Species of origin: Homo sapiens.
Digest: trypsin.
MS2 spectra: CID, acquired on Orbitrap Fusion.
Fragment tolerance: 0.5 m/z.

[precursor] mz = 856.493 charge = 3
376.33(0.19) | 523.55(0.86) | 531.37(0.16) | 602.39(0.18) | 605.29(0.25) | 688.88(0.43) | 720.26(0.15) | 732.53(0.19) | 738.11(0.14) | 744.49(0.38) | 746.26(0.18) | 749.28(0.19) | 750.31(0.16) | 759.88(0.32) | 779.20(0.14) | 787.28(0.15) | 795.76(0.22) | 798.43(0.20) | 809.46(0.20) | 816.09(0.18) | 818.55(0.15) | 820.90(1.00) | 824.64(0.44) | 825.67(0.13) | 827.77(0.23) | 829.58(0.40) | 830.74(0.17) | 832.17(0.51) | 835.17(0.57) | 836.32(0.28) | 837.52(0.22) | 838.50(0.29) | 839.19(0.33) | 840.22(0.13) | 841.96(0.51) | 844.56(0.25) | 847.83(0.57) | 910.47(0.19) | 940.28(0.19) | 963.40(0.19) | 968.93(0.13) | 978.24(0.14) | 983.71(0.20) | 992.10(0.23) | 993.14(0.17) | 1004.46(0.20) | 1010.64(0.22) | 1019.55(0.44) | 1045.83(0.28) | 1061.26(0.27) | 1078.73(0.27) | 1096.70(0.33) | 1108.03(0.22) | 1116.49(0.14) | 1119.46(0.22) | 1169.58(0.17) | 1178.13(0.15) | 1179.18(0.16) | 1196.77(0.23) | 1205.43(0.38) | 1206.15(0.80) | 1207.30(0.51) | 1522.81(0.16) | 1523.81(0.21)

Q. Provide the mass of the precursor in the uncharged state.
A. (m/z − 1.00728) × 3 = 2566.457 Da.

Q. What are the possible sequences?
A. (tmt)-TTVAFTQVNSEDK(tmt)GALAK(tmt)
Match confidence: high

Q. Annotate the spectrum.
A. 376.33 y1+ | 523.55 y6++ | 531.37 b3+ | 602.39 b4+ | 688.88 y9++ | 746.26 y10++ | 749.28 b5+ | 795.76 y11++ | 910.47 y13++ | 968.93 b14++ | 983.71 y14++ | 1004.46 b15++ | 1019.55 y15++ | 1045.83 y6+ | 1061.26 b16++ | 1096.70 b17++ | 1119.46 y17++ | 1522.81 b12+